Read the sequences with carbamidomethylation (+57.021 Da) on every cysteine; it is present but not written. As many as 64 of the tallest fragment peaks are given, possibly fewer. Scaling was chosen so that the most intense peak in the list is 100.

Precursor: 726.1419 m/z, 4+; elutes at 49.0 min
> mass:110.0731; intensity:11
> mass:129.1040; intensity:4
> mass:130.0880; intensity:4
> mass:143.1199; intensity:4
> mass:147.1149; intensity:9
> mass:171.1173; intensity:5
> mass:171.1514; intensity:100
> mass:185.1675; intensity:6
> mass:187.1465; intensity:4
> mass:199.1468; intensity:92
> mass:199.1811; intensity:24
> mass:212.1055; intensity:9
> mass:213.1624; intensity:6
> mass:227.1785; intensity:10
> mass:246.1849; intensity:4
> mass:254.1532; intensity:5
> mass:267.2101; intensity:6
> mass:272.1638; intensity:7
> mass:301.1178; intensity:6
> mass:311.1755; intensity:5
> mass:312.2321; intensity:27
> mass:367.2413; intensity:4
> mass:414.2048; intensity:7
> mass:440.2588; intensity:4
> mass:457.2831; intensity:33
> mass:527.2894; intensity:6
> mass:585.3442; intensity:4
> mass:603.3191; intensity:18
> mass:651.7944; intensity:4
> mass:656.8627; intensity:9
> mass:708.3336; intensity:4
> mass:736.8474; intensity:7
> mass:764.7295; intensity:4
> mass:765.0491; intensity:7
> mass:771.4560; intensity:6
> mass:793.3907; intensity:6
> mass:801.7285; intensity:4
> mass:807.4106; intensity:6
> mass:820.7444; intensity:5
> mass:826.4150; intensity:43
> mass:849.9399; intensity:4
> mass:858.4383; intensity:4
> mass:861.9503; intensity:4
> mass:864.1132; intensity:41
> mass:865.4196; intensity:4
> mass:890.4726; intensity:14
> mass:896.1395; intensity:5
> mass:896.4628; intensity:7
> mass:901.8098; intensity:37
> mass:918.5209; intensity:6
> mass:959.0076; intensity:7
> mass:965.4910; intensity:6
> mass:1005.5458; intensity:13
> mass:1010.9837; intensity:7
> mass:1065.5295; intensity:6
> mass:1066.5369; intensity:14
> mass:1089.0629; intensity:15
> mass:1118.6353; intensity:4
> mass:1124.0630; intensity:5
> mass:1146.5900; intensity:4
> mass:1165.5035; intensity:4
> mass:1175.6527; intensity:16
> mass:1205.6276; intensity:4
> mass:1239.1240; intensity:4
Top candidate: VVILGQDPYHGPNQAHGLSFSVQPNVK
Conf.: 0.99
Modified residues: none | Elemental formula: C131H201N37O38 | Calculated monoisotopic mass: 2900.4933 Da | Precursor mass error: +15.6 ppm | Share of listed intensity explained: 76% | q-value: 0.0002 | Species: Carnobacterium maltaromaticum | Measured neutral mass: 2900.538 Da | Stretches of unproven order: Q6-D7, P8-Y9, G11-A15, F20-V22, P24-N25
What each peak is:
> mass:110.0731; intensity:11; id:imm. H
> mass:129.1040; intensity:4; id:y1-H2O
> mass:130.0880; intensity:4; id:y1-NH3
> mass:143.1199; intensity:4; id:unassigned
> mass:147.1149; intensity:9; id:y1
> mass:171.1173; intensity:5; id:unassigned
> mass:171.1514; intensity:100; id:a2
> mass:185.1675; intensity:6; id:internal VI-CO
> mass:187.1465; intensity:4; id:unassigned
> mass:199.1468; intensity:92; id:b2
> mass:199.1811; intensity:24; id:internal IL-CO
> mass:212.1055; intensity:9; id:internal PN
> mass:213.1624; intensity:6; id:internal VI
> mass:227.1785; intensity:10; id:internal IL
> mass:246.1849; intensity:4; id:y2
> mass:254.1532; intensity:5; id:unassigned
> mass:267.2101; intensity:6; id:unassigned
> mass:272.1638; intensity:7; id:unassigned
> mass:301.1178; intensity:6; id:internal GQD
> mass:311.1755; intensity:5; id:internal PNV
> mass:312.2321; intensity:27; id:b3
> mass:367.2413; intensity:4; id:unassigned
> mass:414.2048; intensity:7; id:internal LGQD
> mass:440.2588; intensity:4; id:y4-NH3
> mass:457.2831; intensity:33; id:y4
> mass:527.2894; intensity:6; id:unassigned
> mass:585.3442; intensity:4; id:y5
> mass:603.3191; intensity:18; id:unassigned
> mass:651.7944; intensity:4; id:unassigned
> mass:656.8627; intensity:9; id:y12^2
> mass:708.3336; intensity:4; id:unassigned
> mass:736.8474; intensity:7; id:unassigned
> mass:764.7295; intensity:4; id:unassigned
> mass:765.0491; intensity:7; id:unassigned
> mass:771.4560; intensity:6; id:unassigned
> mass:793.3907; intensity:6; id:unassigned
> mass:801.7285; intensity:4; id:unassigned
> mass:807.4106; intensity:6; id:y22^3
> mass:820.7444; intensity:5; id:unassigned
> mass:826.4150; intensity:43; id:y23^3
> mass:849.9399; intensity:4; id:unassigned
> mass:858.4383; intensity:4; id:unassigned
> mass:861.9503; intensity:4; id:unassigned
> mass:864.1132; intensity:41; id:y24^3
> mass:865.4196; intensity:4; id:unassigned
> mass:890.4726; intensity:14; id:y17^2
> mass:896.1395; intensity:5; id:unassigned
> mass:896.4628; intensity:7; id:unassigned
> mass:901.8098; intensity:37; id:y25^3
> mass:918.5209; intensity:6; id:y8
> mass:959.0076; intensity:7; id:y18^2
> mass:965.4910; intensity:6; id:unassigned
> mass:1005.5458; intensity:13; id:y9
> mass:1010.9837; intensity:7; id:unassigned
> mass:1065.5295; intensity:6; id:unassigned
> mass:1066.5369; intensity:14; id:unassigned
> mass:1089.0629; intensity:15; id:y20^2
> mass:1118.6353; intensity:4; id:y10
> mass:1124.0630; intensity:5; id:unassigned
> mass:1146.5900; intensity:4; id:unassigned
> mass:1165.5035; intensity:4; id:unassigned
> mass:1175.6527; intensity:16; id:y11
> mass:1205.6276; intensity:4; id:unassigned
> mass:1239.1240; intensity:4; id:y23^2

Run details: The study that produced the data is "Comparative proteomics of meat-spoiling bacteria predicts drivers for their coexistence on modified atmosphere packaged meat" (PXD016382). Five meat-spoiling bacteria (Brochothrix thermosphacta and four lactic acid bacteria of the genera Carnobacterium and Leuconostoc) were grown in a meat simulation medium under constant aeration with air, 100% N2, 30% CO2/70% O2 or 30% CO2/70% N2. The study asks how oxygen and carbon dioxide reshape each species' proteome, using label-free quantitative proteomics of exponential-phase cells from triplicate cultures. Sample details: material: bacterial cells; medium: meat simulation medium; time: exponential growth phase. For digestion, trypsin was used. Which instrument and fragmentation? Q Exactive HF-X and HCD.